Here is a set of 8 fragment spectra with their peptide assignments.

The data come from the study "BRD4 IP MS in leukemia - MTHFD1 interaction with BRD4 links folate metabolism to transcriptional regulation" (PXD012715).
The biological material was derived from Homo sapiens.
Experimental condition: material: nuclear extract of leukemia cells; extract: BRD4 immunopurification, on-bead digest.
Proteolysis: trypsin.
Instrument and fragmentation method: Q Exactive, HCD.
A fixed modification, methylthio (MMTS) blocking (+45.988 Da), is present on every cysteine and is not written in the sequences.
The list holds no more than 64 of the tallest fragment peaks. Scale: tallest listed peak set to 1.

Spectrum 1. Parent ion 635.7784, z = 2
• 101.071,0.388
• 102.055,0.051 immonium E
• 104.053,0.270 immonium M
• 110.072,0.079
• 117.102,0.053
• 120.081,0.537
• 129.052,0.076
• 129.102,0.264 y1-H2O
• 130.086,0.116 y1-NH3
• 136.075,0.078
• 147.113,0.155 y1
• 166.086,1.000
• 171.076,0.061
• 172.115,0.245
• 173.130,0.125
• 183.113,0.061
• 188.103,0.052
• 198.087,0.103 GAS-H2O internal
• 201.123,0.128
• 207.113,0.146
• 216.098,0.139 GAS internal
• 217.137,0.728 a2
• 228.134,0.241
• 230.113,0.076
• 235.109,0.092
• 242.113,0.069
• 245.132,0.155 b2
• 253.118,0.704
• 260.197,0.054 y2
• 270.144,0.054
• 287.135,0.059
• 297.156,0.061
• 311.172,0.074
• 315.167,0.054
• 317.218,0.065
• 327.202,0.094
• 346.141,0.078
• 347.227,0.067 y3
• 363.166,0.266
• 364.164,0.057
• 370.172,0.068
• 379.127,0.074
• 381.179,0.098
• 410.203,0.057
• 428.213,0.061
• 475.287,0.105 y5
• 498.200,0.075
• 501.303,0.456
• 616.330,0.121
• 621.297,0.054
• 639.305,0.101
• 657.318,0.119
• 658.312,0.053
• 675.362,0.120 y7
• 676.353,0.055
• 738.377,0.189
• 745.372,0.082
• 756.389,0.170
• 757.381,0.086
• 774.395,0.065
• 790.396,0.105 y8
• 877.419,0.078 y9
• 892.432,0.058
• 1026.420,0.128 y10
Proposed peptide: MLCSN[Deamidated]AEGASLK [fairly confident]
Error: +1.5 ppm | Explained intensity: 27% | Neutral mass: 1269.542 Da | Order taken from the database: M1-L2, A6-E7, G8-A9

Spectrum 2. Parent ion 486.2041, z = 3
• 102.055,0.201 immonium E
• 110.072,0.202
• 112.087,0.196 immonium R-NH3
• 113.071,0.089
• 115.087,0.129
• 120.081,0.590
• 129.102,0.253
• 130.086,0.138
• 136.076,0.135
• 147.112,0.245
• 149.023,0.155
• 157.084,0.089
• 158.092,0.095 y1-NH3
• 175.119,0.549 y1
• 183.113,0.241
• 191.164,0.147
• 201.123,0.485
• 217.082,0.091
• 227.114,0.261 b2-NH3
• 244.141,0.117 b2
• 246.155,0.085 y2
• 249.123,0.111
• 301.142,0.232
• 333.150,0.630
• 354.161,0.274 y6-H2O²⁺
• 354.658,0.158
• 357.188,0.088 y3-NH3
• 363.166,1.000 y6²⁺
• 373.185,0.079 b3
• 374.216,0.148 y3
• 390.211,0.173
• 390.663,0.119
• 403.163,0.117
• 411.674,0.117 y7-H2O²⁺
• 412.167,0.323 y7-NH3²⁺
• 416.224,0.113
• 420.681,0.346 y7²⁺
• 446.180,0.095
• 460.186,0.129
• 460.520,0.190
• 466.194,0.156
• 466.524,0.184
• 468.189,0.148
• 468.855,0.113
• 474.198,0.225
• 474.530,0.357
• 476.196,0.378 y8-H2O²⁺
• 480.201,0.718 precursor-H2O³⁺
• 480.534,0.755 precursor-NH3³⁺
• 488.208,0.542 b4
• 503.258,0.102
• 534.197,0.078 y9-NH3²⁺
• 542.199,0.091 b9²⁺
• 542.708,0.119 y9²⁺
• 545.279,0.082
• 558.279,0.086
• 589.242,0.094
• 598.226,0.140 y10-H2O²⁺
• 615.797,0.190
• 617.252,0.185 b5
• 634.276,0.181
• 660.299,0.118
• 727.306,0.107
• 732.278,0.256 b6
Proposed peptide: SREDEDALEQAR and a calcium ion in place of two protons (+37.947 Da), position not fixed by the fragments [fairly confident]
Neutral mass: 1455.590 Da

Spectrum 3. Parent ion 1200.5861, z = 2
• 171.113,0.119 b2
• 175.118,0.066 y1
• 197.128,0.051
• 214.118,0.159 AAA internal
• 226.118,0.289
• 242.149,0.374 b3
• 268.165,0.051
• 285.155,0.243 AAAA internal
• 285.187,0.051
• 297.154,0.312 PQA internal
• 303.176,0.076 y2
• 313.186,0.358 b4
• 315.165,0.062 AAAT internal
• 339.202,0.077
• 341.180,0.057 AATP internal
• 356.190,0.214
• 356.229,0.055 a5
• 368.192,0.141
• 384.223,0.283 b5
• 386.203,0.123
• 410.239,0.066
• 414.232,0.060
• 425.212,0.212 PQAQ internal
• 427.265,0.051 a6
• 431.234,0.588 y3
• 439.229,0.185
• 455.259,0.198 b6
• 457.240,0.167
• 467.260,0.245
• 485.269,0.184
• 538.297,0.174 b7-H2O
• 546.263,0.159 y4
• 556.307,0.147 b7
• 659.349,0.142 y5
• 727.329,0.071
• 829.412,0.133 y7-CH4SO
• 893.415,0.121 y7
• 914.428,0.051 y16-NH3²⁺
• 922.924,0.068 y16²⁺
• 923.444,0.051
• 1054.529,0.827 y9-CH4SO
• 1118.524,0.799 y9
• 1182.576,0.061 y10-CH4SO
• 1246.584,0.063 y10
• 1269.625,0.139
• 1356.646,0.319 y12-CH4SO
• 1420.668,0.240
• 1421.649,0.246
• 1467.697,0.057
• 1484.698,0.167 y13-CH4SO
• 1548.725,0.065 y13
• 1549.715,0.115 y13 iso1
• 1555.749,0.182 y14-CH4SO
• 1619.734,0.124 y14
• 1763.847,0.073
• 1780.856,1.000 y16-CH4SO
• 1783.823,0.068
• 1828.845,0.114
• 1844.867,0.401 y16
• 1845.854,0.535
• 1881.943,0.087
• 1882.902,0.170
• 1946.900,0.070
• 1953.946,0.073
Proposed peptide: AVAAAATPQAQSSQPQSM[Oxidation]LDQQR [confident]
Error: +3.2 ppm | Explained intensity: 68% | Neutral mass: 2399.158 Da | Order taken from the database: A1-V2, P8-Q9, Q11-S13, P15-Q16, S17-M18

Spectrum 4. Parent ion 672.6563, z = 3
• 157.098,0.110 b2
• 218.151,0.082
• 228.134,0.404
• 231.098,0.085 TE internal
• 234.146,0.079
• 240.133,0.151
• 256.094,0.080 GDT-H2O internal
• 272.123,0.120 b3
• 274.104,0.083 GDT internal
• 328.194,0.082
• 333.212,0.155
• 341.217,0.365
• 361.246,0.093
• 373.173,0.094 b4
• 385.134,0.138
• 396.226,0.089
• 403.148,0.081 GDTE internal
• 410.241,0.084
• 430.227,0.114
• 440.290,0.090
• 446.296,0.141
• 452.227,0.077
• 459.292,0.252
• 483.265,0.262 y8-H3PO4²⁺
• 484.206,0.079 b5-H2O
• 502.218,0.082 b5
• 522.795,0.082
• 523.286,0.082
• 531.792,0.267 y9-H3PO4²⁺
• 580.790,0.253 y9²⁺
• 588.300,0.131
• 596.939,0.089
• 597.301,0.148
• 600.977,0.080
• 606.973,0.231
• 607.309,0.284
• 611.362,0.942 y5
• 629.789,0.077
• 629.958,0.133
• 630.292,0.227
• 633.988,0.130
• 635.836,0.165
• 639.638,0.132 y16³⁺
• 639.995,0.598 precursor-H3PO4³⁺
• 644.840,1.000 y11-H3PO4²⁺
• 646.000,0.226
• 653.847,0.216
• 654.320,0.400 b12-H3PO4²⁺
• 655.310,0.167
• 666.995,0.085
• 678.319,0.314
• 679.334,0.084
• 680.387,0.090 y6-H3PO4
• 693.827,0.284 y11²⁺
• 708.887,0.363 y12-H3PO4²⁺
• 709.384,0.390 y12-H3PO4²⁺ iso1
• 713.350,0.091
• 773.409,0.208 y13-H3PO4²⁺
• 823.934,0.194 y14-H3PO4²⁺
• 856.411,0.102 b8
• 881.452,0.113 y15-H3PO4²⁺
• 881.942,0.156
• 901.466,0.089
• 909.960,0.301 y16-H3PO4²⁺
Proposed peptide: VGDTEKPEPERS[Phospho]PPNRK [confident]
Error: -0.1 ppm | Explained intensity: 54% | Neutral mass: 2014.947 Da | Order taken from the database: P7-E8, P9-S12, P13-K17

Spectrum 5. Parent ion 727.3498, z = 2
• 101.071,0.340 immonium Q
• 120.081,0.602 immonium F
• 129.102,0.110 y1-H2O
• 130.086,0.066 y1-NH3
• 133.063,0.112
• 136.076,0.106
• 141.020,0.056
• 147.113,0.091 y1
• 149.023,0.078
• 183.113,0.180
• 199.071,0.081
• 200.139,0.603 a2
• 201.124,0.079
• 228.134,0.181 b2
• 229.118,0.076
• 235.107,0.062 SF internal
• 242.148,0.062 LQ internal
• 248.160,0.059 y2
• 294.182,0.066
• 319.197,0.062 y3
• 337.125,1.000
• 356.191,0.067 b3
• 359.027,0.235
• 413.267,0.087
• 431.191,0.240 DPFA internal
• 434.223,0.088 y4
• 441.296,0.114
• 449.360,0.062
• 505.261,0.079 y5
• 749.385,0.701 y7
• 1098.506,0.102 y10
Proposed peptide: NLQSFDPFADATK [confident]
Error: -2.4 ppm | Explained intensity: 60% | Neutral mass: 1452.685 Da | Order taken from the database: N1-L2, S4-D6, P7-F8

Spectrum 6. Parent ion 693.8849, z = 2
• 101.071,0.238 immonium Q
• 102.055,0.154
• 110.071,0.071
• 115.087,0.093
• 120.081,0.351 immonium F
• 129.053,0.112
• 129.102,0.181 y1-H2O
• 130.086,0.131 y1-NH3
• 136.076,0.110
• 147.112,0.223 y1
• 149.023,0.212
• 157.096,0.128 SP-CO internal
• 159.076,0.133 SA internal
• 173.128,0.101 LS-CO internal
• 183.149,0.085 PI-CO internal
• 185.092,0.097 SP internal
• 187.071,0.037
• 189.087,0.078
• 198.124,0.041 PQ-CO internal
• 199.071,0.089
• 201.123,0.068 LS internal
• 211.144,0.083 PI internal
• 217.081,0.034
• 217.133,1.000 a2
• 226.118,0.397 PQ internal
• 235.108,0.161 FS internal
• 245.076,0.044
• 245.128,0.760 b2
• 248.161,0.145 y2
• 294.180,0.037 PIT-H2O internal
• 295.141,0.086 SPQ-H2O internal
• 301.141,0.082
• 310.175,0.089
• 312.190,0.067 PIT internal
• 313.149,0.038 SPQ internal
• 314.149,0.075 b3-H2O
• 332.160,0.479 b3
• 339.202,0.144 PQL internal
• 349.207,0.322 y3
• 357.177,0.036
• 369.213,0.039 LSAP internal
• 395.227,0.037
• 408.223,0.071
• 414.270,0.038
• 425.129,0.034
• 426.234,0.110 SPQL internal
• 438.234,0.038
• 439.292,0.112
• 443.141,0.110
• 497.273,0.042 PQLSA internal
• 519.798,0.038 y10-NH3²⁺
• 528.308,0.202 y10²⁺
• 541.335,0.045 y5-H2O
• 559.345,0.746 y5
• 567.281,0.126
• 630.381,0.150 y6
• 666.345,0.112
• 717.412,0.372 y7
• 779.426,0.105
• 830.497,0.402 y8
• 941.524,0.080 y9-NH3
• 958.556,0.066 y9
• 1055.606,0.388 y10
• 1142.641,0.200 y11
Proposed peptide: PFSPQLSAPITTK [confident]
Error: -0.2 ppm | Explained intensity: 81% | Neutral mass: 1385.755 Da | Order taken from the database: P1-F2, P9-I10

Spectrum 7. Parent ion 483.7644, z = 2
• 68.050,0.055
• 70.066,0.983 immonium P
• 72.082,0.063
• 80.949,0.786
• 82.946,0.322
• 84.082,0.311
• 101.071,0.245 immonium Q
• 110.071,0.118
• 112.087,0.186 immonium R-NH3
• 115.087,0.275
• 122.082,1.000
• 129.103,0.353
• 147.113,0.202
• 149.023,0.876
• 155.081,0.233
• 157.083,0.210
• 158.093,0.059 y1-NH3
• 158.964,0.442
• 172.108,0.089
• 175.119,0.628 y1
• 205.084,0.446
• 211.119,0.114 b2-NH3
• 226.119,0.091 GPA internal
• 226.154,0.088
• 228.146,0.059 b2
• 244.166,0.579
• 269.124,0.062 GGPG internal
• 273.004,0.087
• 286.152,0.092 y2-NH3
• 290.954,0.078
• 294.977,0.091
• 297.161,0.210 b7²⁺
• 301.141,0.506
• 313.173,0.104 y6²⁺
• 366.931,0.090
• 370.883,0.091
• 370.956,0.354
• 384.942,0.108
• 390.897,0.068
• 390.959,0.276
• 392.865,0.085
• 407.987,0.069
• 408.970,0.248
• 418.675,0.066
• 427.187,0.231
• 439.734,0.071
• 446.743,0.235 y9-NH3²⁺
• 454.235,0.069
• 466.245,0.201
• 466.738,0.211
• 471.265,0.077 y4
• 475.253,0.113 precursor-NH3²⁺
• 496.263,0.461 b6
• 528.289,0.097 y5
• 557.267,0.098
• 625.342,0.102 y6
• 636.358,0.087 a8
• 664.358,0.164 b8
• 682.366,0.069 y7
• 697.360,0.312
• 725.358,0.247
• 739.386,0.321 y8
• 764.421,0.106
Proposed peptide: GR[Methyl]GGPGPAQR [fairly confident]
Error: -1.3 ppm | Explained intensity: 31% | Neutral mass: 965.514 Da | Order taken from the database: G1-R2

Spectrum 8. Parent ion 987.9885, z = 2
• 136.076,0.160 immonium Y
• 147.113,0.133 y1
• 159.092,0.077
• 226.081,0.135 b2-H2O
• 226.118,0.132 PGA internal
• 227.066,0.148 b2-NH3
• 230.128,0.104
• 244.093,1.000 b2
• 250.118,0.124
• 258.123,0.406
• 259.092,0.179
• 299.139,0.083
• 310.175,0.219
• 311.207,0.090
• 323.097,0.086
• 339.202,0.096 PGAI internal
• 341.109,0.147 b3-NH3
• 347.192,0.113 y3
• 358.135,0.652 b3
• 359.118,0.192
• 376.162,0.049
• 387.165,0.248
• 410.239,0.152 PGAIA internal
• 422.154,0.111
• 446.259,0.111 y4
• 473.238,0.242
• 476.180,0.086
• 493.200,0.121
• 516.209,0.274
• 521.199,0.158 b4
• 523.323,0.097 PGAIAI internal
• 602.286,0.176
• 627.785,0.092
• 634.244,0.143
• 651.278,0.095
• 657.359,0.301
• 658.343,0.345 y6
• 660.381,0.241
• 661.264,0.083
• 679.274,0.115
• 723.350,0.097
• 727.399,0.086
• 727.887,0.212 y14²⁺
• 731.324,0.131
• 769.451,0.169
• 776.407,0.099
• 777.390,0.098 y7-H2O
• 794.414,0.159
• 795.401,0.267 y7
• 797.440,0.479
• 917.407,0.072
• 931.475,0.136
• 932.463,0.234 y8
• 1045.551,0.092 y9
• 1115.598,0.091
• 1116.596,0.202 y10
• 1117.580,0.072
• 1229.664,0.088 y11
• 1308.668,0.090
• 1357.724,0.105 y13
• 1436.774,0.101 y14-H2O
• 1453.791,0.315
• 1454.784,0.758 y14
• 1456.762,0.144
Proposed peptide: DQNYPGAIAIHHPN[Deamidated]VAEK [fairly confident]
Error: +1.5 ppm | Explained intensity: 49% | Neutral mass: 1973.962 Da | Order taken from the database: D1-Q2, G6-A7, P13-N14, A16-E17